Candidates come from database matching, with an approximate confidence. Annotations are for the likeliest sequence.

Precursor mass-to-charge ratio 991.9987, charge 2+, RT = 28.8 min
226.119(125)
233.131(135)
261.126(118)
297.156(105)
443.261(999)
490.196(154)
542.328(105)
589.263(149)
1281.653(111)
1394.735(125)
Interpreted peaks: 443.261 (y4), 542.328 (y5 +V), 1281.653 (y11), 1394.735 (y12 +I), 261.126 (b2 +M[Oxidation]L), 490.196 (b4 +DN), 589.263 (b5 +V), 233.131 (a2), 226.119 (int. PQ), 297.156 (int. PQA)
Candidate peptides:
- M[Oxidation]LDNVIDINYYAVPQAK (highly likely, 90%)
Modifications: oxidation on M1
Formula: C89H139N21O28S
Explained intensity: 100%
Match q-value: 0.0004
Observed mass: 1981.983 Da

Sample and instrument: Metaproteomic analysis of biological traces recovered from historical garments to identify proteins from humans, microbes and other organisms. Thirteen textile samples were analysed. The sample: material: biological traces on historical clothing; extract: SDS-PAGE single band, trypsin digest. The sample was digested using trypsin. Instrument of acquisition: Orbitrap Astral.